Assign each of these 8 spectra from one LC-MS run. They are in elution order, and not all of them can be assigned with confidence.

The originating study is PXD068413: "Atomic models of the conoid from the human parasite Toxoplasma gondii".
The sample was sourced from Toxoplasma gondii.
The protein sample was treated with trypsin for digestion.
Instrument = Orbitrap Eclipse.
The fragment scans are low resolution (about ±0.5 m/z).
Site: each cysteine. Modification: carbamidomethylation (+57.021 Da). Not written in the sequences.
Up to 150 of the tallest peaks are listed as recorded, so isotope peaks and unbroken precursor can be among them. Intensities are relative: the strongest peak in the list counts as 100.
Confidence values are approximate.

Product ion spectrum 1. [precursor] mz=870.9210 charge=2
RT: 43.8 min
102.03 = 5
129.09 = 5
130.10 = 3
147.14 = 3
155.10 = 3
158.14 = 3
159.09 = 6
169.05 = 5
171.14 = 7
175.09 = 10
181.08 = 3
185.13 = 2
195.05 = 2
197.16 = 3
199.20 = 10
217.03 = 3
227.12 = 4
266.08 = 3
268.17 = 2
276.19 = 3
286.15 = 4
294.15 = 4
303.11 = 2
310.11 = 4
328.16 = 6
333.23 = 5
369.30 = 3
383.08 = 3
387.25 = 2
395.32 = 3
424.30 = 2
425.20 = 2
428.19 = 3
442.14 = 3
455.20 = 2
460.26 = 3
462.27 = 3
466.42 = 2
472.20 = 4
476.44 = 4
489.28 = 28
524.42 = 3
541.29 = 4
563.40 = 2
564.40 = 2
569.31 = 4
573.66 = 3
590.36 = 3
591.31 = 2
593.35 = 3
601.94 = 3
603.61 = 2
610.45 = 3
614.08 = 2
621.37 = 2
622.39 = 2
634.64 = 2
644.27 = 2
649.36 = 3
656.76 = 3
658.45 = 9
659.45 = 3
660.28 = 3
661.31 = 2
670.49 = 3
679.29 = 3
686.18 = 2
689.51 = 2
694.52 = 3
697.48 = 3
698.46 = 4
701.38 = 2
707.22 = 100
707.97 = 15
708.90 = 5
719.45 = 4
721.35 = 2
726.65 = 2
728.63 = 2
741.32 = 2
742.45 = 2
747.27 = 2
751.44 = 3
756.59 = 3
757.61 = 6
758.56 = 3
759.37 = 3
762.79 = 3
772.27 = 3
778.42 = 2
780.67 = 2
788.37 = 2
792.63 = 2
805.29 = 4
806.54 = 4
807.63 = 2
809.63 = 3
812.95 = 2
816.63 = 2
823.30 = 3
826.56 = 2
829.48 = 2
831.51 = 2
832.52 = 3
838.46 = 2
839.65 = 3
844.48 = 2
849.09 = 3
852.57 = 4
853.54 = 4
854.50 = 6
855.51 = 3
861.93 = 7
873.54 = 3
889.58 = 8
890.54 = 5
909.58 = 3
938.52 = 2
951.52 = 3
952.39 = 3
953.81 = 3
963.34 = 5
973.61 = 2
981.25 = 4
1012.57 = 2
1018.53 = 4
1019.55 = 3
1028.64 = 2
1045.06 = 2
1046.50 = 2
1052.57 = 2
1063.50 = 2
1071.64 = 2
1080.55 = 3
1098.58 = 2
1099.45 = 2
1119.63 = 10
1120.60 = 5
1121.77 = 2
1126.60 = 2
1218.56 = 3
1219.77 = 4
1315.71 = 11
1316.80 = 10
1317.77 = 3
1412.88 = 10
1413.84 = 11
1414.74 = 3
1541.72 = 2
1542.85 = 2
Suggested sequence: TPEPPVTEGLEQEGEK at M+1 0.99
Residues the ladder does not order: T1-P2, P5-V6
Peaks accounted for: y1 at 147.14 | a2 at 171.14 | b2-H2O at 181.08 | b2 at 199.20 | y2 at 276.19 | b3 at 328.16 | y3 at 333.23 | b4 at 425.20 | y4 at 462.27 | y5 at 590.36 | b6 at 621.37 | y12 2+ at 658.45 | a7 at 694.52 | y6-H2O at 701.38 | y13 2+ at 707.22 | y6 at 719.45 | y7 at 832.52 | y8 at 889.58 | y9 at 1018.53 | y9 isotope at 1019.55 | y10 at 1119.63 | y10 isotope at 1120.60 | y12 at 1315.71 | y12 isotope at 1316.80 | y13 at 1412.88 | y13 isotope at 1413.84 | y14 at 1541.72 | y14 isotope at 1542.85

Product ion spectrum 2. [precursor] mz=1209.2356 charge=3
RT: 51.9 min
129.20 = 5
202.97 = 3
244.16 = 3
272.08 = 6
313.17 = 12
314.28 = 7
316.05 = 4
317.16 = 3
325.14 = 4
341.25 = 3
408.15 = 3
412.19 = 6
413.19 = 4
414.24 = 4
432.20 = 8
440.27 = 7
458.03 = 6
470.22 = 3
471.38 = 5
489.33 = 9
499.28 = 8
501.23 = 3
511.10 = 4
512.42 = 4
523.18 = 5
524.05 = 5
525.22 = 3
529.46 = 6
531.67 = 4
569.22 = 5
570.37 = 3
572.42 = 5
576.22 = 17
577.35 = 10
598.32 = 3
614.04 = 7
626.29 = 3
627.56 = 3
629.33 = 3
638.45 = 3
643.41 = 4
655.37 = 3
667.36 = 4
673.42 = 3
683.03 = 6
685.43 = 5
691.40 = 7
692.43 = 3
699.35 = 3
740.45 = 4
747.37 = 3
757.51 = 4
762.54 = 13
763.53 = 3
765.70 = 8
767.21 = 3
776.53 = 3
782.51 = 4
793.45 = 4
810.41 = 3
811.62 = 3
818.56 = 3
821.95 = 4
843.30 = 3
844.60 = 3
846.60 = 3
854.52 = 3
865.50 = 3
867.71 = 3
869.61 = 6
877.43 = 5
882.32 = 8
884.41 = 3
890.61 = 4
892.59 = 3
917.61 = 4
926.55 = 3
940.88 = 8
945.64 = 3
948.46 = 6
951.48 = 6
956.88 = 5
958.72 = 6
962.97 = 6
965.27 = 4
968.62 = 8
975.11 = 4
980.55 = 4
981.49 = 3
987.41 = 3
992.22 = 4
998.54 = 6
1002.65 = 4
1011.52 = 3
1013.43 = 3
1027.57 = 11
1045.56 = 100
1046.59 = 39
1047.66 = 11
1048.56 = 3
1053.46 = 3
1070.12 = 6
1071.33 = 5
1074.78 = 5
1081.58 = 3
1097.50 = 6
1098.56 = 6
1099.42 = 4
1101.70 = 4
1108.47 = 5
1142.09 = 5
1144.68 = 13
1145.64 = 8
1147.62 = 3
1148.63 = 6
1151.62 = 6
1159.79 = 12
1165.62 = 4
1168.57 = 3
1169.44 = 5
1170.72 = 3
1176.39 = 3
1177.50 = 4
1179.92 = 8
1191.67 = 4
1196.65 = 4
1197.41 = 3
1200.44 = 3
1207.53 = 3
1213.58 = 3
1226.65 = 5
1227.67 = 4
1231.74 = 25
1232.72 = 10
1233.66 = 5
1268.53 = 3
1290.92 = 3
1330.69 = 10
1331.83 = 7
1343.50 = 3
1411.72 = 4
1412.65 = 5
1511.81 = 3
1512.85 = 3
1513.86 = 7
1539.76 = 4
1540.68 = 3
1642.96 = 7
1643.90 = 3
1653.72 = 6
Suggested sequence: NKTNAPNEVEEGQQLGADSPSQVSVPADADSGPTSK at M+1 0.98
Residues the ladder does not order: N1-A5, P6-N7, G12-Q13, Q14-S19, P20-Q22, P26-A27, P33-K36
Peaks accounted for: y4 at 432.20 | y5 at 489.33 | b5 at 529.46 | y6 at 576.22 | y7 at 691.40 | y7 isotope at 692.43 | b7 at 740.45 | y8 at 762.54 | y8 isotope at 763.53 | b8 at 869.61 | y9 at 877.43 | b9 at 968.62 | y11-H2O at 1027.57 | y11 at 1045.56 | y11 isotope at 1046.59 | b10 at 1097.50 | y12 at 1144.68 | y12 isotope at 1145.64 | b11 at 1226.65 | b11 isotope at 1227.67 | y13 at 1231.74 | y13 isotope at 1232.72 | y14 at 1330.69 | y14 isotope at 1331.83 | b13 at 1411.72 | y17 at 1642.96 | y17 isotope at 1643.90

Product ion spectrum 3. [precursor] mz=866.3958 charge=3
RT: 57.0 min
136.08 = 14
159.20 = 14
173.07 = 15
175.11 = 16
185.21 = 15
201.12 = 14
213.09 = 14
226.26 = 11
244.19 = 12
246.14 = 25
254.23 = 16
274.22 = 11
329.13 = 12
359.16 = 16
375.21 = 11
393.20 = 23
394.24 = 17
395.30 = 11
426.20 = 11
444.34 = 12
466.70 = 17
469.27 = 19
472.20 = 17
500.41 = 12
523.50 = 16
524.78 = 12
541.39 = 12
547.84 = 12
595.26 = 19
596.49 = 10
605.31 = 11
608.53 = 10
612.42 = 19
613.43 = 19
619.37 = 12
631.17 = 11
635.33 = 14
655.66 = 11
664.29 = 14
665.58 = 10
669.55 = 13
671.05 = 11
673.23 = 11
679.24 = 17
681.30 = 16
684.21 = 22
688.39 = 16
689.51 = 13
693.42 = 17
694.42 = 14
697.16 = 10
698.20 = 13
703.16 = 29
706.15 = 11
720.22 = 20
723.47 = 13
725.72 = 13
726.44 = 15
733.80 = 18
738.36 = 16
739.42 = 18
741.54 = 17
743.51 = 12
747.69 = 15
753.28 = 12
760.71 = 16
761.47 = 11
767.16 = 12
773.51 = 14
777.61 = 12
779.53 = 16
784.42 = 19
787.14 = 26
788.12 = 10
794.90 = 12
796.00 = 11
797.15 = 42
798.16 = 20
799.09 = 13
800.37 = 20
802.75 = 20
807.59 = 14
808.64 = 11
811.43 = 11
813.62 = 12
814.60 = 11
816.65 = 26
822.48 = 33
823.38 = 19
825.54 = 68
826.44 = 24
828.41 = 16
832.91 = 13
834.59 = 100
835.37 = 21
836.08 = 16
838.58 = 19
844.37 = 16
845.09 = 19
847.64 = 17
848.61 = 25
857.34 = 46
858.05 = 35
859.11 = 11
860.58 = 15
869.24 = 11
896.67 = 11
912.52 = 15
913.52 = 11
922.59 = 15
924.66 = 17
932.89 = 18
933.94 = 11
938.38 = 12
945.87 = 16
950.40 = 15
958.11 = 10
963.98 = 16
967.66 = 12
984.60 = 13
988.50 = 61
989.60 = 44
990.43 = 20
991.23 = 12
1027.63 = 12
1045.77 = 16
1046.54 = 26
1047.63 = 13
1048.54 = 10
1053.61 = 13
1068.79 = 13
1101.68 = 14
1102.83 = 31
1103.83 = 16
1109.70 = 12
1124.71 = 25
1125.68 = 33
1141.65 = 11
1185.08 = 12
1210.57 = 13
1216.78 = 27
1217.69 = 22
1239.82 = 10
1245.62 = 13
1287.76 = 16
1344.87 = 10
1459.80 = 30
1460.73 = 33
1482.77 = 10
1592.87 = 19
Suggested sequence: NMM(+15.99)PEISNAPQQDPDDLALSTHR at M+1 0.75; alternatively N(+0.98)MM(+15.99)PEISNAPQQDPDDLALSTHR 0.10; alternatively anything else 0.15
The extra dalton could be deamidation or an isotope peak.
Peaks accounted for, taking the likeliest candidate: y1 at 175.11 | b2 at 246.14 | b3 at 393.20 | b4-H2O at 472.20 | y4 at 500.41 | y5 at 613.43 | b5 at 619.37 | y14 2+ at 797.15 | y8 at 912.52 | y8 isotope at 913.52 | y17 2+ at 932.89 | y9 at 1027.63 | y20 2+ at 1102.83 | y10 at 1124.71 | y14 at 1592.87

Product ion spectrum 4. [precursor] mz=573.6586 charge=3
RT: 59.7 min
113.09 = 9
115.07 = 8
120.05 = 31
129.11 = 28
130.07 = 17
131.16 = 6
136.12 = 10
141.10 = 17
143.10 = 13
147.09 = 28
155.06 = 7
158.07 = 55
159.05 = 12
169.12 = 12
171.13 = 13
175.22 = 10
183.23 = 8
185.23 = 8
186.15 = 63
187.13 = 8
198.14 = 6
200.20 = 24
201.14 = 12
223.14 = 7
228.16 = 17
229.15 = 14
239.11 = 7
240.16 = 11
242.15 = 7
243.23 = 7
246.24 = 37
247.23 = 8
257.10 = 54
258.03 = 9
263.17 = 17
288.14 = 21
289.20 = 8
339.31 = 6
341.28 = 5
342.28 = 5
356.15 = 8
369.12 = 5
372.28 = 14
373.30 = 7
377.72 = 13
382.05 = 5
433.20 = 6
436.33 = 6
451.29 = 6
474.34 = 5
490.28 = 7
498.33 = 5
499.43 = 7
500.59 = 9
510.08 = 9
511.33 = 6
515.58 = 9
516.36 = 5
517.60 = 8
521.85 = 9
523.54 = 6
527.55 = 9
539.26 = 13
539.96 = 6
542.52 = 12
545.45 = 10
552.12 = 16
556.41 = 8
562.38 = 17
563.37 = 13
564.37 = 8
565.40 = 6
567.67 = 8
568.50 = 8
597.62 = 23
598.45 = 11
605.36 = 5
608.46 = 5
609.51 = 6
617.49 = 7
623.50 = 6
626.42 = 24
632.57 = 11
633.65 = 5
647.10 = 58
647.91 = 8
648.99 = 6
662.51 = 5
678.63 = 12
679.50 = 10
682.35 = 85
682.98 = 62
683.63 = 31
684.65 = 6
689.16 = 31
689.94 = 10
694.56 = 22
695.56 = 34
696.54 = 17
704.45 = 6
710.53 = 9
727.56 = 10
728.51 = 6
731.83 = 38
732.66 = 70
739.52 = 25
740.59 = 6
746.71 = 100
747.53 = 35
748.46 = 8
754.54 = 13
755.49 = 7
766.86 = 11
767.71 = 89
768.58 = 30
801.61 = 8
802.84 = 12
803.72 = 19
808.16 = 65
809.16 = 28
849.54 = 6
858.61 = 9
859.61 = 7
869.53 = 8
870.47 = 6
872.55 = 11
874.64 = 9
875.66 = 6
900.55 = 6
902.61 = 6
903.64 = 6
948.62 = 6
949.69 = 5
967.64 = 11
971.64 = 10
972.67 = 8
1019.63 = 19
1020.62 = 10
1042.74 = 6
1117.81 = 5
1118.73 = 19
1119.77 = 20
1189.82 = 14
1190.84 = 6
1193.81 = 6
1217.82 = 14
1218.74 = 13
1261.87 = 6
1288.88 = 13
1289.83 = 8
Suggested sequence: NAAVAVYRPVN(+0.98)AFVVK 0.95
Mass error: +1.4 ppm | Residues the ladder does not order: P9-V14
Peaks accounted for: immonium F at 120.05 | y1-H2O or b3 2+ at 129.11 | immonium Y at 136.12 | y1 at 147.09 | a2 at 158.07 | b2-NH3 at 169.12 | b2 at 186.15 | y2-H2O at 228.16 | b3-H2O at 239.11 | b3-NH3 at 240.16 | y2 at 246.24 | b3 at 257.10 | b4 at 356.15 | y10 2+ at 597.62 | y11 2+ at 647.10 | y12 2+ at 682.35 | b7 at 689.16 | y13 2+ at 731.83 | y14 2+ at 767.71 | y15 2+ at 802.84 | y8 at 874.64 | y8 isotope at 875.66 | y10 at 1193.81

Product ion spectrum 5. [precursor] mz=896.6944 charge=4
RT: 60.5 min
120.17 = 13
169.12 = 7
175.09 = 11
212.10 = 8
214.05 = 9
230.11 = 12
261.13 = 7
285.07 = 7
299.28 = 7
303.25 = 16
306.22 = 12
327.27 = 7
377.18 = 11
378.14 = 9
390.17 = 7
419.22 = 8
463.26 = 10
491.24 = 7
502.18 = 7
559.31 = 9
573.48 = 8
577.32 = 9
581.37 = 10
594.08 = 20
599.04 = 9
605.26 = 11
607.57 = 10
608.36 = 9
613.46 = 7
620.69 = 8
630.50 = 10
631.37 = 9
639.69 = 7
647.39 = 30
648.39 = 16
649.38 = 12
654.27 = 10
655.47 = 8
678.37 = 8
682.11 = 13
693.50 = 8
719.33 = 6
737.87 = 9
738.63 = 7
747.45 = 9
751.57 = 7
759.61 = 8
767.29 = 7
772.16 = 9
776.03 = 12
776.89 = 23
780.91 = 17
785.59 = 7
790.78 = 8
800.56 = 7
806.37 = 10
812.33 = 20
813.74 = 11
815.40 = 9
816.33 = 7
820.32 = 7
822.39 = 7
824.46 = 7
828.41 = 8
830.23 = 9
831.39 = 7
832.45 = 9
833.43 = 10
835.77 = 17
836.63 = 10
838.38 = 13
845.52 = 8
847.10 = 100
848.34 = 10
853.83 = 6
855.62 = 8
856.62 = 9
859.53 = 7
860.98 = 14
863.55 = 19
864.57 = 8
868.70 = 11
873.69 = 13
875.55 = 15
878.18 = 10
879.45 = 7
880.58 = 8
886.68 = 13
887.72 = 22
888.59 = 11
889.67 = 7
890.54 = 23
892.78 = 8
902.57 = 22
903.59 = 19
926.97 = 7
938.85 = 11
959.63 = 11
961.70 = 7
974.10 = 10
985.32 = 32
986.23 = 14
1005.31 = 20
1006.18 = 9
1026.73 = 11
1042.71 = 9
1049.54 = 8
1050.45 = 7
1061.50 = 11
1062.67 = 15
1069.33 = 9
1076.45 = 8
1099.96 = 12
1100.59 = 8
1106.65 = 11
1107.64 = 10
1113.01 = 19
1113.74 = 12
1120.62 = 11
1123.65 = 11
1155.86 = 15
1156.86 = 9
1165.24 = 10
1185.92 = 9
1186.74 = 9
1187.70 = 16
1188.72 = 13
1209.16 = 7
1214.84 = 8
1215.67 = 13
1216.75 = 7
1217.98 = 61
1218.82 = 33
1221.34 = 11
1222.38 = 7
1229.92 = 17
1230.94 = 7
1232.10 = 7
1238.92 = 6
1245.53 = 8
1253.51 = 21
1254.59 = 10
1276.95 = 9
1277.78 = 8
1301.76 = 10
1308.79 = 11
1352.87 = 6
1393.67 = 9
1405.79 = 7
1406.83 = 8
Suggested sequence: SAFLASACAAQAPLSQSSVASM(+15.99)SKPLSAAETQDKR at M+1 0.90; alternatively SAFLASACAAQAPLSQ(+0.98)SSVASM(+15.99)SKPLSAAETQDKR 0.05
The extra dalton could be deamidation or an isotope peak.
Residues the ladder does not order: S1-F3, A5-S6, A7-A9, A10-A12, P13-S15, S18-S23, P25-E30, T31-D33
Peaks accounted for, taking the likeliest candidate: immonium F at 120.17 | y1 at 175.09 | y2 at 303.25 | b3 at 306.22 | b4 at 419.22 | b6-H2O at 559.31 | b6 at 577.32 | y5 at 647.39 | b17-H2O 2+ at 822.39 | b9 at 879.45 | y18 2+ at 961.70 | y19 2+ at 1005.31 | b11-NH3 at 1061.50 | y20 2+ at 1069.33 | y10-H2O at 1100.59 | b23 2+ at 1120.62 | y11 at 1215.67 | y11 isotope at 1216.75 | y23 2+ at 1217.98 | y26 2+ at 1352.87

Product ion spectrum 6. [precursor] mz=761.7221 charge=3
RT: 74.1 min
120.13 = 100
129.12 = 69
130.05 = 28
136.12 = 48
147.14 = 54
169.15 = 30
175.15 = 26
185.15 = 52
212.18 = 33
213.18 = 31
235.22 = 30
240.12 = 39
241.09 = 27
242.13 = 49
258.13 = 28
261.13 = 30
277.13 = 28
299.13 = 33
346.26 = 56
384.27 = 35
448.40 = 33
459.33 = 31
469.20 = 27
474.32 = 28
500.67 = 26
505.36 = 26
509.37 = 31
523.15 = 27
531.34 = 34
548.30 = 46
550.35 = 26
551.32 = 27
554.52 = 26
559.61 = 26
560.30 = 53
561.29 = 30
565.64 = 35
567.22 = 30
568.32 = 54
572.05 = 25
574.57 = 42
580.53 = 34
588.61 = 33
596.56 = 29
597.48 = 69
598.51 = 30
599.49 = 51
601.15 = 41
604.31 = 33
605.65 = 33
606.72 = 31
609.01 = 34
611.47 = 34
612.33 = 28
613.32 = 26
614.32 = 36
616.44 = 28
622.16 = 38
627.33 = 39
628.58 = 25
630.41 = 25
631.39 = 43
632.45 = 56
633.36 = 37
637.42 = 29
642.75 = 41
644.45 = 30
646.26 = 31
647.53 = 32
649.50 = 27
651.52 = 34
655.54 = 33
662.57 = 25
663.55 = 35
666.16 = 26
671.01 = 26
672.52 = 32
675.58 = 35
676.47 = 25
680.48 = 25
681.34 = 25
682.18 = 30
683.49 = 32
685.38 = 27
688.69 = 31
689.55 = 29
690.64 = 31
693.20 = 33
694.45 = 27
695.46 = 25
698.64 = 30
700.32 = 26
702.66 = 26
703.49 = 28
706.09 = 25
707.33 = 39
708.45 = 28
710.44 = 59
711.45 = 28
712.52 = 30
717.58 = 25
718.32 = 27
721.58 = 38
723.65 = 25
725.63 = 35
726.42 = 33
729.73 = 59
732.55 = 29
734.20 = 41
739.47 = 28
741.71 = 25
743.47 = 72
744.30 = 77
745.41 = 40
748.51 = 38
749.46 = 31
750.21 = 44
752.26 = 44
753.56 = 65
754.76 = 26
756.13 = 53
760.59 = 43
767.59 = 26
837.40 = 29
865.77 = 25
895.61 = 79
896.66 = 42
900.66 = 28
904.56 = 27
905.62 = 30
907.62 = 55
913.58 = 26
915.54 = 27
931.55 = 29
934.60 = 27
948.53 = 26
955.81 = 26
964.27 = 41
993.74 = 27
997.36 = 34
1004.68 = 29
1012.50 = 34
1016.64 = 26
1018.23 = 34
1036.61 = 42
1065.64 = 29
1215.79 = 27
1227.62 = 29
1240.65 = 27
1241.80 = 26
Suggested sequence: RTPIEIGQFGFEM(+15.99)EATIAQK at M+1 0.99
Residues the ladder does not order: R1-T2, P3-E5, M13-E14, A18-Q19
Peaks accounted for: immonium F at 120.13 | a1 or y1-H2O at 129.12 | y1 at 147.14 | b2 at 258.13 | y3 at 346.26 | b8 2+ at 448.40 | y4 at 459.33 | b10 2+ at 550.35 | y5 at 560.30 | b5 at 597.48 | b5 isotope at 598.51 | y6 at 631.39 | b12 2+ at 688.69 | y12 2+ at 694.45 | b6 at 710.44 | b6 isotope at 711.45 | b7 at 767.59 | b8 at 895.61 | b8 isotope at 896.66 | y8 at 907.62 | y9 at 1036.61 | y11 at 1240.65 | y11 isotope at 1241.80

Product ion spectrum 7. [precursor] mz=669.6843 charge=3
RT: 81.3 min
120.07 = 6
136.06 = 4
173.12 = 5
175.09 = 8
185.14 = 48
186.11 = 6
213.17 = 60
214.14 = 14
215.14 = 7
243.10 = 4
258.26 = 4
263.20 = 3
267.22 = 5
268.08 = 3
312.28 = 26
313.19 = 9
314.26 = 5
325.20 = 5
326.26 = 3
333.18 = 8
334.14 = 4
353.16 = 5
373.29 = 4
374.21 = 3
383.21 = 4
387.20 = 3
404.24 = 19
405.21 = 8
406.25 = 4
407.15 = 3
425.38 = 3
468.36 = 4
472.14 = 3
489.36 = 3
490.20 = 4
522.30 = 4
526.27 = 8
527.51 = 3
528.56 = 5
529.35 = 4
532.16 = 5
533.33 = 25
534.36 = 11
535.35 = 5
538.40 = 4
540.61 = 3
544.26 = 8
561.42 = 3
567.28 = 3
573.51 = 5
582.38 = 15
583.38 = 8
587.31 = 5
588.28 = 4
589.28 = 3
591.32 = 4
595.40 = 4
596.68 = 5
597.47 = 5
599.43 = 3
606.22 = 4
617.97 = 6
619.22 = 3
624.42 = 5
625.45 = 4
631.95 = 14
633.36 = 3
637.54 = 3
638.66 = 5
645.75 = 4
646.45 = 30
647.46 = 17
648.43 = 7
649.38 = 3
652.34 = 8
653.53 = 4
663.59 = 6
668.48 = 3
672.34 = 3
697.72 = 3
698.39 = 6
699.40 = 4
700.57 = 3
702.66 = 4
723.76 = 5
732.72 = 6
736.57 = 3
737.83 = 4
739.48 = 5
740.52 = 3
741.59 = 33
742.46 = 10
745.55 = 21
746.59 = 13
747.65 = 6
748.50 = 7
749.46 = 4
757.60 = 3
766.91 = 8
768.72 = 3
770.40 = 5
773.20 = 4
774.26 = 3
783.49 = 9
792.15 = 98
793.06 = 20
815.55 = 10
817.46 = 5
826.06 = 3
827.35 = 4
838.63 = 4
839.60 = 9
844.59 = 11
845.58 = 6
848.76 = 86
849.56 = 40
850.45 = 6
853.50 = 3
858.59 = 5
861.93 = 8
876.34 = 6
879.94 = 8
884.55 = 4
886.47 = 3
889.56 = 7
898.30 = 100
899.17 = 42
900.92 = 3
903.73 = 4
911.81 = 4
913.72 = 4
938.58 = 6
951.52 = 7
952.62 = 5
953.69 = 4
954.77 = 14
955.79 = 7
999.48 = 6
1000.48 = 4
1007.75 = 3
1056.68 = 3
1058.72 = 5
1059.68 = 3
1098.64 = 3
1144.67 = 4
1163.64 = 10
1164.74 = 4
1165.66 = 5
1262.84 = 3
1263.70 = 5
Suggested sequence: no reliable match

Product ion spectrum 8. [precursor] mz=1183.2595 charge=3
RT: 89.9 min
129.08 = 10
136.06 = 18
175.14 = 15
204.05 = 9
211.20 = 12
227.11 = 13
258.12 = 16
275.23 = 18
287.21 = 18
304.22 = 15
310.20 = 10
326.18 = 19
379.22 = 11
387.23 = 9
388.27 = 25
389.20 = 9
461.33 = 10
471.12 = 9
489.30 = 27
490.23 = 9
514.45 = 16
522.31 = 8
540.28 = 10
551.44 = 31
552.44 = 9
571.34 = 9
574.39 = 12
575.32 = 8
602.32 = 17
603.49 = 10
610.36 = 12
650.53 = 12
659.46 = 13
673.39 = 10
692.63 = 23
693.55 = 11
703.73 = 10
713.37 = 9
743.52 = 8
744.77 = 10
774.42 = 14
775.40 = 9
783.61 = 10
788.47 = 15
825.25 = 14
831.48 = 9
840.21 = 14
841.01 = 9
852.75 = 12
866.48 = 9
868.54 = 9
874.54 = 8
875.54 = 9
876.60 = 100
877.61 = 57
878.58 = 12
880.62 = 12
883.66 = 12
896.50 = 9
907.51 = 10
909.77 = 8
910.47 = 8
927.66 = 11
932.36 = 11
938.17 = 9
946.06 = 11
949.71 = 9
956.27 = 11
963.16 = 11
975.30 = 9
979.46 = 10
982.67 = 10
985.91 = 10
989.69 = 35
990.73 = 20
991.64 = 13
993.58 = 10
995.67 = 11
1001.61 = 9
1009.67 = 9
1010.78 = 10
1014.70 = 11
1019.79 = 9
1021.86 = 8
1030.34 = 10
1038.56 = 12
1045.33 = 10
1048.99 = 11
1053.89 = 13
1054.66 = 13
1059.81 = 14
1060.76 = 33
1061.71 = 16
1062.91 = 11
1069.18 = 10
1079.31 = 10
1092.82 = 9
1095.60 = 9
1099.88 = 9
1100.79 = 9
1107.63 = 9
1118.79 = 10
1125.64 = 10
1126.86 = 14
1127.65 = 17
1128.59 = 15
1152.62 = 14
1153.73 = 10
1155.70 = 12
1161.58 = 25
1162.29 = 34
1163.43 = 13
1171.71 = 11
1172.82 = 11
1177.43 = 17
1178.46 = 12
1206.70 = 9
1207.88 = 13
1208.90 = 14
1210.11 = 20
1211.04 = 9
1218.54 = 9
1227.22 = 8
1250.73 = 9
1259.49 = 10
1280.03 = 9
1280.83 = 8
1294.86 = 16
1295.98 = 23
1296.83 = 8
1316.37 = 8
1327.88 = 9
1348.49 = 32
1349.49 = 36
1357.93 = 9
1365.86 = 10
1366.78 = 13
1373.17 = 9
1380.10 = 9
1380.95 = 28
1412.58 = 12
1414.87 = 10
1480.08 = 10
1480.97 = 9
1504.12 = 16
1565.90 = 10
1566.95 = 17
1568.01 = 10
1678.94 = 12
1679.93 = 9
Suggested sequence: FRPLGPM(+15.99)EGGLSGSYLSSGASNASFALPEVYIQK at M+1 0.99
Residues the ladder does not order: F1-R2, P3-L4, G5-M7, E8-G9, G10-L11, S12-Y15, S18-A20, S21-N22, P28-E29, Q33-K34
Peaks accounted for: y2 at 275.23 | b2-NH3 at 287.21 | b2 at 304.22 | y3 at 388.27 | y3 isotope at 389.20 | b4 at 514.45 | y4 at 551.44 | y4 isotope at 552.44 | y5 at 650.53 | b15 2+ at 783.61 | b16 2+ at 840.21 | y7 at 876.60 | y7 isotope at 877.61 | b17 2+ at 883.66 | y8 at 989.69 | y8 isotope at 990.73 | b9 at 1001.61 | y9 at 1060.76 | y9 isotope at 1061.71 | b11 at 1171.71 | y10 at 1207.88 | y11 at 1294.86 | y12 at 1365.86 | y27 2+ at 1366.78 | b15 at 1565.90 | y14 at 1566.95 | y14 isotope at 1568.01 | b16 at 1678.94 | b16 isotope at 1679.93